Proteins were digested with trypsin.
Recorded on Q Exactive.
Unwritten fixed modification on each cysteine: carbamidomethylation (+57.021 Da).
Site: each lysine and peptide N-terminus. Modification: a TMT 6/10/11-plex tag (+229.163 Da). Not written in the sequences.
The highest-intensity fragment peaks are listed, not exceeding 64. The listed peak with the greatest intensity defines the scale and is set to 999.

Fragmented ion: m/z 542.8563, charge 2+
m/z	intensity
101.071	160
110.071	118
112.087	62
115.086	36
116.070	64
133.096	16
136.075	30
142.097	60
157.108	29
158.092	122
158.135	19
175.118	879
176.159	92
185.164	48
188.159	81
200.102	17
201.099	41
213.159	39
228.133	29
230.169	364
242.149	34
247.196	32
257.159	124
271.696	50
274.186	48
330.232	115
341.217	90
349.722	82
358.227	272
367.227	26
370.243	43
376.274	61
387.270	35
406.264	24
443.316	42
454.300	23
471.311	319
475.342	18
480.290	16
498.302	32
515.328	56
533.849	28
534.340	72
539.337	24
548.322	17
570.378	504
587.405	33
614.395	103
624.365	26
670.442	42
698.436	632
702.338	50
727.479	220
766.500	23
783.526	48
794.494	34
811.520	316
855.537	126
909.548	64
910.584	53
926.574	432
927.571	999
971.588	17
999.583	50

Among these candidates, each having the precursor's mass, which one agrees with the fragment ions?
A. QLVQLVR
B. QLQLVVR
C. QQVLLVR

A, peptide QLVQLVR. In terms of matched b and y ions, the counts are 12 for A, 8 for B and 8 for C.

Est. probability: 0.99
Labelled peaks:
* 101.071 = imm. Q
* 112.087 = imm. R-NH3
* 157.108 = y(1)-H2O
* 158.092 = y(1)-NH3
* 175.118 = y(1)
* 185.164 = internal-LV-CO
* 213.159 = internal-LV
* 228.133 = internal-VQ
* 230.169 = cleaved tag
* 242.149 = internal-QL
* 257.159 = y(2)-NH3
* 274.186 = y(2)
* 330.232 = a(1)
* 341.217 = internal-LVQ
* 358.227 = b(1)
* 370.243 = y(3)-NH3
* 387.270 = y(3)
* 443.316 = a(2)
* 454.300 = internal-LVQL
* 471.311 = b(2)
* 498.302 = y(4)-NH3
* 515.328 = y(4)
* 533.849 = precursor-H2O++
* 534.340 = precursor-NH3++
* 570.378 = b(3)
* 614.395 = y(5)
* 670.442 = a(4)
* 698.436 = b(4)
* 727.479 = y(6)
* 783.526 = a(5)
* 794.494 = b(5)-NH3
* 811.520 = b(5)
* 910.584 = b(6)